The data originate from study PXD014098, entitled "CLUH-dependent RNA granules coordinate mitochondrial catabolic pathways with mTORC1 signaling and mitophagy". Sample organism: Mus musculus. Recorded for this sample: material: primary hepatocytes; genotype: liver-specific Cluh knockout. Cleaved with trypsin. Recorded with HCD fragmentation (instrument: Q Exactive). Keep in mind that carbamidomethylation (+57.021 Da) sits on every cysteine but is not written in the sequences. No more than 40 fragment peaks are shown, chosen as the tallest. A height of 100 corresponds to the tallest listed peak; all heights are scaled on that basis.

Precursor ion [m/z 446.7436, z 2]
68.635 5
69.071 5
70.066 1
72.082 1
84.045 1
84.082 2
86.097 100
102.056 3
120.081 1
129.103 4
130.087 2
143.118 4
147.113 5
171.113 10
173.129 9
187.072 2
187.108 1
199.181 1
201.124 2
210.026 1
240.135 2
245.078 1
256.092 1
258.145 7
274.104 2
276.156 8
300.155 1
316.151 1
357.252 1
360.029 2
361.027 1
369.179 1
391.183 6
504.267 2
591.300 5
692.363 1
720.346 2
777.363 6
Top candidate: SLGDYPLK
Estimated confidence: very strong
Bond coverage: 4 of 7 | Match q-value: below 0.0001 | Protein: Protein phosphatase 1L (Ppm1l, Q8BHN0) | Taxon: Mus musculus | Precursor neutral mass: 891.473 Da | Order taken from the database: S1-L2, D4-Y5, P6-L7
What each peak is:
70.066,P immonium
84.082,K-NH3 immonium
86.097,L/I immonium
129.103,y1-H2O
130.087,y1-NH3
143.118,int LG-CO
147.113,y1
171.113,int LG
173.129,a2
201.124,b2
240.135,b3-H2O
258.145,b3
357.252,y3
692.363,y6